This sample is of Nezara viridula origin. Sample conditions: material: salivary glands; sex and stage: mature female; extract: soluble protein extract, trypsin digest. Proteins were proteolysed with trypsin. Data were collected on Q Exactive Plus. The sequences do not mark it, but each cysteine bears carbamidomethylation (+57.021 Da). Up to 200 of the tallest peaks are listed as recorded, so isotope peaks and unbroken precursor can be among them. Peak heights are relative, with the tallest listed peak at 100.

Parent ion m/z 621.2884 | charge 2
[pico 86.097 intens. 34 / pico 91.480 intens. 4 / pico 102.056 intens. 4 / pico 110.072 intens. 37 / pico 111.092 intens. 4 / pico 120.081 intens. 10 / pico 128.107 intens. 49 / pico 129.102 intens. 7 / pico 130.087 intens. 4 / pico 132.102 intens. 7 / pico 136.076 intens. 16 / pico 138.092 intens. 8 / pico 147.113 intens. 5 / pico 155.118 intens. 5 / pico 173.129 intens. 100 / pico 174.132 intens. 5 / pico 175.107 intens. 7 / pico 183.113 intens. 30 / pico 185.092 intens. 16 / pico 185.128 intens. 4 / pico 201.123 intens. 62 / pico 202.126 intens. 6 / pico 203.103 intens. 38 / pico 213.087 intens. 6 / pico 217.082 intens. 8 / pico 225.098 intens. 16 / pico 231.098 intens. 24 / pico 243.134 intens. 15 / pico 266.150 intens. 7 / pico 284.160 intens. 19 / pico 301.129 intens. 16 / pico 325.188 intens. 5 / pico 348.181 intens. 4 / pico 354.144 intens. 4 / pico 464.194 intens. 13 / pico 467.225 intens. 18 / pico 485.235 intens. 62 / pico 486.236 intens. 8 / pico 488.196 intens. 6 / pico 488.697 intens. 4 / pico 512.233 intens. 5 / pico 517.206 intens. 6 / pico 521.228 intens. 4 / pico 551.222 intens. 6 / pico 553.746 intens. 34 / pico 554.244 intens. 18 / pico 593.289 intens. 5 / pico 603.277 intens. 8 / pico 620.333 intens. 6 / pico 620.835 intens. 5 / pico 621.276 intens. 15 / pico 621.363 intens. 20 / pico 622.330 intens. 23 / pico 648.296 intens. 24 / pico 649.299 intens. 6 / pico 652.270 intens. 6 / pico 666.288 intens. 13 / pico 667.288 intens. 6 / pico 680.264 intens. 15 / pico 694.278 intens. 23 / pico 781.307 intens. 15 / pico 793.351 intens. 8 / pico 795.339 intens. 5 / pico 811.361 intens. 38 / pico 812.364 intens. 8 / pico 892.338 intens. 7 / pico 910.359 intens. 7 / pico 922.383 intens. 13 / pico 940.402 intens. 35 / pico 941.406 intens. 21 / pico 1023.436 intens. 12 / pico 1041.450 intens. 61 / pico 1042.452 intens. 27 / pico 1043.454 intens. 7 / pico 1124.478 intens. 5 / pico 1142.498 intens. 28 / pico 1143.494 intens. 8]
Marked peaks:
132.102  y1
485.235  y4
648.296  y5
811.361  y6
940.402  y7
1041.450  y8
521.228  y8 2+
1142.498  y9
201.123  b2
243.134  y2-H2O
467.225  y4-H2O
793.351  y6-H2O
1023.436  y8-H2O
1124.478  y9-H2O
183.113  b2-H2O
284.160  b3-H2O
173.129  a2
175.107  int TT-CO
185.092  int TT-H2O
203.103  int TT
213.087  int TE-H2O
217.082  int SE
225.098  int HS
231.098  int TE
301.129  int YH
464.194  int YYH
517.206  int YHSE
551.222  int YYHS
86.097  imm L/I
102.056  imm E
110.072  imm H
136.076  imm Y
174.132  a2 isotope
202.126  b2 isotope
486.236  y4 isotope
649.299  y5 isotope
812.364  y6 isotope
941.406  y7 isotope
1042.452  y8 isotope
1043.454  y8 2nd isotope
1143.494  y9 isotope
Best match: VTTEYYHSEL 0.99
Modified residues: none; Chemical formula: C56H80N12O20; Calculated monoisotopic mass: 1240.5612 Da; Precursor error: +0.9 ppm; Matched intensity: 70%; Backbone bonds with an ion: 7 of 9; Protein: Neuropeptide (NEZAVI_LOCUS13199, A0A9P0MRU4); Protein positions: 412-421; Measured neutral mass: 1240.562 Da